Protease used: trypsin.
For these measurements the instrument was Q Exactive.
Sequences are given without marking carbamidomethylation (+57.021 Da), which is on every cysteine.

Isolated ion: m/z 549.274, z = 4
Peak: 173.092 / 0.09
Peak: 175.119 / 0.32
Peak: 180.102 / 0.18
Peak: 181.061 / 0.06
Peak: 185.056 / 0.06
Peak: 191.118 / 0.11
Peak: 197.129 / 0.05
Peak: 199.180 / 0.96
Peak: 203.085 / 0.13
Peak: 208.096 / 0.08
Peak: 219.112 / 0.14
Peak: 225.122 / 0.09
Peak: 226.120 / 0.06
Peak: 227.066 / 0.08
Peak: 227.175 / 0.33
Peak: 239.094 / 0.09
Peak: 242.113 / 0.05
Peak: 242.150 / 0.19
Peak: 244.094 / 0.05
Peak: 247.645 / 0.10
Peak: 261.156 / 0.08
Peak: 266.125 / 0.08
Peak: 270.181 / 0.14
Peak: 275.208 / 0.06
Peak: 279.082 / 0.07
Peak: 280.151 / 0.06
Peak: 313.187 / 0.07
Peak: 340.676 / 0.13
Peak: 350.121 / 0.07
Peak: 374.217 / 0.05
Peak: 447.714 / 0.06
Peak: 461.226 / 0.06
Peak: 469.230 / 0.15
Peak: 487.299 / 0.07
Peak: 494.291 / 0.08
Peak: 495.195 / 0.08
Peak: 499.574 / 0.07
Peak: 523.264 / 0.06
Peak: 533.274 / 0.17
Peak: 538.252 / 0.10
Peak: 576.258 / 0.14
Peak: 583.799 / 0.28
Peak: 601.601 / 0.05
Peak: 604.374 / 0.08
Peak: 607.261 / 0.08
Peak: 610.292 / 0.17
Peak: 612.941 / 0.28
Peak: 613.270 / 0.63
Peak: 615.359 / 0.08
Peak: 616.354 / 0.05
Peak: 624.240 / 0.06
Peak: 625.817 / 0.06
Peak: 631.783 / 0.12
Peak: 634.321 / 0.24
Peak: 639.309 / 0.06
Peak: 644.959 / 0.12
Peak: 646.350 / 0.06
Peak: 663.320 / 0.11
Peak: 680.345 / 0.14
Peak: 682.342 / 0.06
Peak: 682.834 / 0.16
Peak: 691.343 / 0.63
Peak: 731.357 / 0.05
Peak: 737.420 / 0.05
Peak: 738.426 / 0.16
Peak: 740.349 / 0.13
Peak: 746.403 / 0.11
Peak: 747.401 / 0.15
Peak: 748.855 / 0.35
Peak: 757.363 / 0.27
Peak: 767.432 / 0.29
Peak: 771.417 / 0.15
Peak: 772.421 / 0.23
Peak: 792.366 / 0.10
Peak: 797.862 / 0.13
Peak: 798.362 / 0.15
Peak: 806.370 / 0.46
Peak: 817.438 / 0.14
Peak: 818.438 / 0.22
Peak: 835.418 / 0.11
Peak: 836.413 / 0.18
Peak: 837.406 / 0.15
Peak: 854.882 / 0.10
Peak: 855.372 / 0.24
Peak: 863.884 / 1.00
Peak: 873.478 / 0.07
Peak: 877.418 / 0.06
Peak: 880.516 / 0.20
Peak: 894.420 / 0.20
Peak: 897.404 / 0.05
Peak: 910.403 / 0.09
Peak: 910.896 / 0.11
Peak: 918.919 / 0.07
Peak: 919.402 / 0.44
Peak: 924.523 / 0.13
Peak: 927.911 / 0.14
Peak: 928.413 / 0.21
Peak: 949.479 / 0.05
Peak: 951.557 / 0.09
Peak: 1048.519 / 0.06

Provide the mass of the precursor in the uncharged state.
2193.067 Da, found by subtracting 1.00728 from the m/z and multiplying the difference by 4.

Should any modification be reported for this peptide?
None.

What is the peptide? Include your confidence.
LILQDDDNTTKQEGEYRR
Match confidence: firm
Competing matches: none

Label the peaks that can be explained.
ion	m/z
y_14²⁺	863.884
a_2	199.180
y_11²⁺	691.343
y_13²⁺	806.370
y_15-NH3²⁺	919.402
y_12²⁺	748.855
b_2	227.175
y_1	175.119
y_9²⁺	583.799
y_10²⁺	634.321
y_14-NH3²⁺	855.372
y_15²⁺+i	928.413
internal-LQ	242.150
y_8²⁺	533.274
y_11-NH3²⁺	682.834
y_7²⁺	469.230
y_13-NH3²⁺+i	798.362
y_15²⁺	927.911
y_5	680.345
y_14³⁺	576.258
y_13-NH3²⁺	797.862
y_12-NH3²⁺	740.349
y_5²⁺	340.676
y_5-NH3	663.320
y_6-NH3	792.366
y_14-H2O²⁺	854.882
y_3²⁺	247.645
y_12³⁺	499.574
y_11-H2O²⁺	682.342
y_8-NH3	1048.519
internal-QD	244.094

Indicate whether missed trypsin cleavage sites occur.
2, after K11 and R17.